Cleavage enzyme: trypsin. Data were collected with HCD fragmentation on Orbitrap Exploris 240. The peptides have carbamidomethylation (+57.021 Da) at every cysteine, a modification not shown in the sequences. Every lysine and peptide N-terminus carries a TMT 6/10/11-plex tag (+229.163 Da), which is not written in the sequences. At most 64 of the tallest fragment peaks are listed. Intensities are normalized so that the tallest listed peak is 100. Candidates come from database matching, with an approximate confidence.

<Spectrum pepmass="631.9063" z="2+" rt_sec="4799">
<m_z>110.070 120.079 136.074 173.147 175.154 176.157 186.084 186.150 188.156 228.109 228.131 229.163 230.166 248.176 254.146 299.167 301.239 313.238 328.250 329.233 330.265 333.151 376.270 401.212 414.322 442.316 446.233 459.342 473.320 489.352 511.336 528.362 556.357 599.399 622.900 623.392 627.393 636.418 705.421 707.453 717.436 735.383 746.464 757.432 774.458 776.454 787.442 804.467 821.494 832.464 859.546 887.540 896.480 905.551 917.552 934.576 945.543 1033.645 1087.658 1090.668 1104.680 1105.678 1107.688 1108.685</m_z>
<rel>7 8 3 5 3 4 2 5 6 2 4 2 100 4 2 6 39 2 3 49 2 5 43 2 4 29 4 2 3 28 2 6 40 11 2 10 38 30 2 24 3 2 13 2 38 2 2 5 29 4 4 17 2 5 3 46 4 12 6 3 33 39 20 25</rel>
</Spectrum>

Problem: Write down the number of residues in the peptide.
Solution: It has 7 residues.

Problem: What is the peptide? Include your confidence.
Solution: VLNAFLK
Estimated confidence: almost certain
Runners-up: none in contention

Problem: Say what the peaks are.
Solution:
imm F 120.079
internal-NA 186.084
internal-LN 228.131
whole tag 230.166
internal-LNA 299.167
a1 301.239
b1 329.233
internal-NAF 333.151
y1 376.270
a2 414.322
b2 442.316
internal-LNAF 446.233
y2 489.352
a3 528.362
b3 556.357
a4 599.399
precursor-18(2+) 622.900
precursor-17(2+) 623.392
b4 627.393
y3 636.418
y4 707.453
a5 746.464
b5-17 757.432
b5 774.458
y5-17 804.467
y5 821.494
a6 859.546
b6 887.540
y6-17 917.552
y6 934.576

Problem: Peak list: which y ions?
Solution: y1, y2, y3, y4, y5 and y6.

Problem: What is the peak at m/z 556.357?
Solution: The peak at m/z 556.357 belongs to b3, i.e. the first 3 residues (VLN), charge 1+.